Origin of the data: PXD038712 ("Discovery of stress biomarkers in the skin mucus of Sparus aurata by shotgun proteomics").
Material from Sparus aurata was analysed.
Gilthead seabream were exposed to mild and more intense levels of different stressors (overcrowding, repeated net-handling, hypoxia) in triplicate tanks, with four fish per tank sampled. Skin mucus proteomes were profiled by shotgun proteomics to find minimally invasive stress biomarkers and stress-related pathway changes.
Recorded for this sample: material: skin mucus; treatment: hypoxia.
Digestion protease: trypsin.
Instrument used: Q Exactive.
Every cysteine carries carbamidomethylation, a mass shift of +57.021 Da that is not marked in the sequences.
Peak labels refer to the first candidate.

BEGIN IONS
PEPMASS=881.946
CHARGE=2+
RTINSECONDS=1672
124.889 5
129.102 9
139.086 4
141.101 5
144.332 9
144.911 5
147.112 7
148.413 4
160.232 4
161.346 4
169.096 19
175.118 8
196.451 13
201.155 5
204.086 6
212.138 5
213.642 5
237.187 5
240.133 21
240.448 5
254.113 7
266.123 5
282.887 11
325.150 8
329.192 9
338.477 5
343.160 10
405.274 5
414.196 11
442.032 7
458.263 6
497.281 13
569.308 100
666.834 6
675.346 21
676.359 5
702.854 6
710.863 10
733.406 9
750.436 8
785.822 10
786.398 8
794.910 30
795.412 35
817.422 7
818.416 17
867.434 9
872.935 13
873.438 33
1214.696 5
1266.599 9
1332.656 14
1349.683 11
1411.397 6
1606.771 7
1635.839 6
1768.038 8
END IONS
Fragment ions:
* 569.308 = y11++
* 795.412 = y16++ iso1
* 794.910 = y16++
* 240.133 = internal PAA
* 675.346 = y13++
* 169.096 = internal PA
* 1332.656 = y13-NH3+
* 872.935 = prec-H2O++
* 497.281 = y5+
* 1349.683 = y13+
* 414.196 = b5+
* 710.863 = y14++
* 343.160 = b4+
* 733.406 = y7-NH3+
* 1266.599 = b13+
* 329.192 = y3+
* 786.398 = y16-NH3++
* 175.118 = y1+
* 325.150 = b4-H2O+
* 750.436 = y7+
* 254.113 = b3-H2O+
* 666.834 = y13-NH3++
* 141.101 = internal PA-CO
Interpretation: SSPAAPDSNSVPRPAPGR (0.90)
PTMs: none; Formula: C73H119N25O26; Explained intensity: 60%; Protein's organism: Sparus aurata; Precursor neutral mass: 1761.877 Da